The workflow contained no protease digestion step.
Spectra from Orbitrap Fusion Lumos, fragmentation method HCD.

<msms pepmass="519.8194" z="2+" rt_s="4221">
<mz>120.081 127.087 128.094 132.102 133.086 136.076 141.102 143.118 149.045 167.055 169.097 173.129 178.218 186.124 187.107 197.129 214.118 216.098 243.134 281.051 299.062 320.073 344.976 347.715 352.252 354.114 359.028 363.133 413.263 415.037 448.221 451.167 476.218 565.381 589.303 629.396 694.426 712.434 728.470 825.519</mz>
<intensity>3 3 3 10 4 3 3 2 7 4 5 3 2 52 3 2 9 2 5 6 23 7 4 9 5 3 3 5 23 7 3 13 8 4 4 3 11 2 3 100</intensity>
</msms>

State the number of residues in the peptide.
9 amino acid residues.

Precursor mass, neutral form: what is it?
Evaluating 2 × (m/z − 1.00728) gives 1037.624 Da.

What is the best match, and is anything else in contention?
NVPVRVLEL
Est. probability: 99%
Alternative assignments: nothing close

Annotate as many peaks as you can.
y1+ +L at 132.10 | y5+ at 629.40 | y6+ +V at 728.47 | y7+ +P at 825.52 | y7++ at 413.26 | b2+ +NV at 214.12 | y2-H2O+ at 243.13 | a2+ at 186.12 | internal VP at 197.13 | internal PVRVL at 565.38 | internal PVRVLE at 694.43

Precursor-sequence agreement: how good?
We calculate m/z 519.8189, so the error is +0.9 ppm.

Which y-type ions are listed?
y1, y5, y6 and y7.

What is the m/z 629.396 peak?
m/z 629.396 is identified as y5+, representing the last 5 residues (RVLEL), charge 1+.